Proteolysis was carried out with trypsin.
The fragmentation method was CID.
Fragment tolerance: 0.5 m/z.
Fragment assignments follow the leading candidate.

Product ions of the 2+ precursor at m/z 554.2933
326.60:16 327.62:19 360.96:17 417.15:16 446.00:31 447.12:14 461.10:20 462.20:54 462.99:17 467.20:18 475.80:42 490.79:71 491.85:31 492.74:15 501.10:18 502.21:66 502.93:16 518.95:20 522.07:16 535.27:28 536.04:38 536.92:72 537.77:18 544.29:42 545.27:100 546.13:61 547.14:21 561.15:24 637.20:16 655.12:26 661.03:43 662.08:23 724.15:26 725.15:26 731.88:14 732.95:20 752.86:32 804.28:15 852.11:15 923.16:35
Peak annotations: y3 +DAR = 360.96 | y5 +TV = 561.15 | y6 +Y = 724.15 | y7 +Q = 852.11 | y8 +A = 923.16 | y8^2 = 462.20 | p-18^2 = 545.27
Matches: {"AIAQYTVDAR": "98%"}
Modified residues: none
Formula: C48H78N14O16
Precursor mass error: +0.0 ppm
Share of listed intensity explained: 22%
Backbone bonds with an ion: 5 of 9
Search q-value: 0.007
Order taken from the database: A1-I2, T6-V7, D8-R10